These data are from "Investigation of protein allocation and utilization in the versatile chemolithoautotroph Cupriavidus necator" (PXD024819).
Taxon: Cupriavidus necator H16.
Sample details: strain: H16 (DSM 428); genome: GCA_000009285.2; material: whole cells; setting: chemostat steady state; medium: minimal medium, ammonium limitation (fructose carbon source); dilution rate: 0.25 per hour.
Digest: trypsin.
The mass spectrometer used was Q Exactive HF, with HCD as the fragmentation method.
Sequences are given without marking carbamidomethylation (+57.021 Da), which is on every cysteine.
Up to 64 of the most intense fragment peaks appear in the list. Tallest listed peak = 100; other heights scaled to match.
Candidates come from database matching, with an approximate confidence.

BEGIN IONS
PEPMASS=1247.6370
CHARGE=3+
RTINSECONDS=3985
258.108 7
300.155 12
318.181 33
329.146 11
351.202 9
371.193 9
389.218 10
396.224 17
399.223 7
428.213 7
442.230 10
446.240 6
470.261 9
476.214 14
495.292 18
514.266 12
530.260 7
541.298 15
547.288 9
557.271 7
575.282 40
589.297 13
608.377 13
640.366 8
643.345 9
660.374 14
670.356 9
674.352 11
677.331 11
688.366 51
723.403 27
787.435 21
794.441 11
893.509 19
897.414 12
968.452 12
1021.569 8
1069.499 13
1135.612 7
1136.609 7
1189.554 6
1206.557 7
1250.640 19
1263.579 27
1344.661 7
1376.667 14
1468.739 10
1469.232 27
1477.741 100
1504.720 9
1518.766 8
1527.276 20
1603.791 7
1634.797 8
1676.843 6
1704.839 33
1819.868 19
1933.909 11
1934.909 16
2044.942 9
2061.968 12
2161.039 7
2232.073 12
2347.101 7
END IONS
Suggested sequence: VFAAGEIVPGLQVLDAVQNN[Deamidated]TVQIGHTAGYYYFGK, probability 65%; or VFAAGEIVPGLQVLDAVQNN[Deamidated]TVQLGHTAGYYYFGK, probability 25%; or VFAAGEIVPGLQVLDAVQN[Deamidated]NTVQIGHTAGYYYFGK, probability 5%
Neutral mass: 3739.889 Da
Annotation for the first candidate:
y3: 351.202
y4: 514.266
y5: 677.331
y7: 897.414
y8: 968.452
y9: 1069.499
y10: 1206.557
y11: 1263.579
y12: 1376.667
y13: 1504.720
y14: 1603.791
y15: 1704.839
y16: 1819.868
y17: 1933.909
y18: 2061.968
y19: 2161.039
y20: 2232.073
y21: 2347.101
y27 2+: 1477.741
y28 2+: 1527.276
y31 2+: 1676.843
b3: 318.181
b4: 389.218
b5: 446.240
b6: 575.282
b7: 688.366
b8: 787.435
y8-NH3 2+: 476.214
y18-NH3: 2044.942
y27-H2O 2+: 1468.739
y27-NH3 2+: 1469.232
y28-NH3 2+: 1518.766
b6-H2O: 557.271
b7-H2O: 670.356
a6: 547.288
a7: 660.374
internal AGE: 258.108
internal GEI: 300.155
internal AAGE: 329.146
internal AGEI: 371.193
internal PGLQ: 396.224
internal GEIV: 399.223
internal PGLQV: 495.292
internal PGLQVL: 608.377
y17 iso1: 1934.909